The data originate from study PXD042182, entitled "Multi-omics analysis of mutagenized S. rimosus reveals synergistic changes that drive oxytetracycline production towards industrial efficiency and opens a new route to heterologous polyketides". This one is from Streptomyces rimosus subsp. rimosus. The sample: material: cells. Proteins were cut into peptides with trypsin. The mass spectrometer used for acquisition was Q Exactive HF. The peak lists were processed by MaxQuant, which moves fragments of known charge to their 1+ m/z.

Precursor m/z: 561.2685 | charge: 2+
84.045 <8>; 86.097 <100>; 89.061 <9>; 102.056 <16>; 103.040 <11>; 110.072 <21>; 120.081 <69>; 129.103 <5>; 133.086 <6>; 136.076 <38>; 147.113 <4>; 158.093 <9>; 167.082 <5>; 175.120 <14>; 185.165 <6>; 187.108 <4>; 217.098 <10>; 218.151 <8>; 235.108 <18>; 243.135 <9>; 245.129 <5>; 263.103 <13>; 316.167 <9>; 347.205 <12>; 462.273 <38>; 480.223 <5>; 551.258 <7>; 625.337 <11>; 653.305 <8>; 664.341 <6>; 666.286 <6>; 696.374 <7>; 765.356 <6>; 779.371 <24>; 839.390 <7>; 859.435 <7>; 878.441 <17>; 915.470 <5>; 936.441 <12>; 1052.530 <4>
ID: FDYAYPFAK [0.99]
Chemical formula: C57H72N10O14 | Theoretical neutral mass: 1120.5229 Da | Share of listed intensity explained: 39% | Bonds covered: 6 of 8 | From protein: Aminopeptidase N (pepN5, A0ABY3Z653) | Organism: Streptomyces rimosus | Precursor neutral mass: 1120.522 Da | Order not fixed by the main ion series: F1-D2, P6-F7
Explained peaks: 120.081 Imm-F; 136.076 Imm-Y; 462.273 y4; 235.108 a2; 263.103 b2; 625.337 y5; 316.167 internal PFA; 218.151 y2; 859.435 y7; 696.374 y6; 129.103 y1-18; 147.113 y1